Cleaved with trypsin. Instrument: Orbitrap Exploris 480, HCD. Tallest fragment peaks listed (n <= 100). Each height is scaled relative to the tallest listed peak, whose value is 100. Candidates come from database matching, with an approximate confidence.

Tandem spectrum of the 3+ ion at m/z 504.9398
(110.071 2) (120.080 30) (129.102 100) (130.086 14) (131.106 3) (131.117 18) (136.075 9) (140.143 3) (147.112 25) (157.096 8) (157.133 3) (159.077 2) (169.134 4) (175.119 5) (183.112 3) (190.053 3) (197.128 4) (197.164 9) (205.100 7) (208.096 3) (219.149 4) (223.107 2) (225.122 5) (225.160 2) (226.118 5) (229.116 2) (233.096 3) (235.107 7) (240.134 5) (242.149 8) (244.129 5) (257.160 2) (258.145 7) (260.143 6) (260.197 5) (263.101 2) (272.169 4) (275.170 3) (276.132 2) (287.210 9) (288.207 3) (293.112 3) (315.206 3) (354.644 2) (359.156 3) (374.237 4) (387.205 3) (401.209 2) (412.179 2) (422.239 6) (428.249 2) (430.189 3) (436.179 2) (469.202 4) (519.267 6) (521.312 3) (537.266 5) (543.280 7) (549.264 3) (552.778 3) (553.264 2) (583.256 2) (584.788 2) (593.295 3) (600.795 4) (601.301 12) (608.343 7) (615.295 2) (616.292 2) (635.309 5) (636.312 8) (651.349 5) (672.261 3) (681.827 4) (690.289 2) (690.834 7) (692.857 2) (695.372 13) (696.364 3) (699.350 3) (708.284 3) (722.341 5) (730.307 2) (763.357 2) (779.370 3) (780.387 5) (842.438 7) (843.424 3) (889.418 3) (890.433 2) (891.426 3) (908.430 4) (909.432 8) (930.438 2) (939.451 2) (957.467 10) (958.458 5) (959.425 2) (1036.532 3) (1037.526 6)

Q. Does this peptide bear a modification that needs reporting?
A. None to report.

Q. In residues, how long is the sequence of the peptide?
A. It contains 13 residues.

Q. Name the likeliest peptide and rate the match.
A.
1) KIADKDFSSFNLK	near certain, 99%

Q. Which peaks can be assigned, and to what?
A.
  120.080 imm. F
  129.102 y1-H2O
  130.086 y1-NH3
  147.112 y1
  225.160 b2-NH3
  260.197 y2
  359.156 internal DKD
  374.237 y3
  401.209 b7-NH3++
  428.249 b4
  430.189 internal ADKD
  436.179 internal SSFN
  521.312 y4
  543.280 y9++
  600.795 y10++
  608.343 y5
  636.312 y11++
  692.857 y12++
  695.372 y6
  842.438 y7
  939.451 y8-H2O
  957.467 y8
Likely interfering peptide: LQTMKEELDFQK [z=3] - b2 242.149, y2 275.170, y3 422.239, y4 537.266, y7 908.430, y8 1036.532